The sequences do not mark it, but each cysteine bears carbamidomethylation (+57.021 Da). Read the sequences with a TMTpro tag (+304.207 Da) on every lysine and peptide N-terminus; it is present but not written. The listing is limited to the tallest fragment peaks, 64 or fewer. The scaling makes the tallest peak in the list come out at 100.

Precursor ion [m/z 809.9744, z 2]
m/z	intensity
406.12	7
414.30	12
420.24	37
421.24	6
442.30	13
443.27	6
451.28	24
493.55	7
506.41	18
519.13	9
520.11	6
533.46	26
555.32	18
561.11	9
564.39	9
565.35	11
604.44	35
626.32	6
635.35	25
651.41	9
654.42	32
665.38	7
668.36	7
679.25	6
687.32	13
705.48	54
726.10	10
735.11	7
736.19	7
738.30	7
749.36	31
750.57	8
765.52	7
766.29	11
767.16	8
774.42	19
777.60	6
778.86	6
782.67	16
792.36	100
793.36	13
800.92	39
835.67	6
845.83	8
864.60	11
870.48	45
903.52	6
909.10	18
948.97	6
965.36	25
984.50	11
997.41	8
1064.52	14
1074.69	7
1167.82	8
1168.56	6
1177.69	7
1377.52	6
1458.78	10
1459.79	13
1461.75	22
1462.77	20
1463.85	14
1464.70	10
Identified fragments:
ion	m/z
y1	451.28
y3	635.35
y4	749.36
y5	864.60
y6	965.36
y7	1064.52
y8	1177.69
b1	442.30
b2	555.32
b3	654.42
b5	870.48
b6	984.50
b8	1168.56
a1	414.30
a3	626.32
precursor-H2O^2	800.92
First choice: HLVTDNPSK - secure
Modifications: only the fixed ones; Formula: C59[13C]14H121N15[15N]4O21; Calculated mass: 1617.9336 Da; Precursor mass error: +0.4 ppm; Backbone bonds with an ion: 7 of 8; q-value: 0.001; From protein: ORC ubiquitin ligase 1 (OBI1, Q5W0B1); Residues: 143-151; Observed mass: 1617.934 Da; Stretches of unproven order: P7-S8

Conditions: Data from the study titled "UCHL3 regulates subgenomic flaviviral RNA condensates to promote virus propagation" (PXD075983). Sample organism: Homo sapiens. The digesting enzyme was trypsin. Measured on Q Exactive HF (CID). The fragment scans are low resolution (about ±0.5 m/z).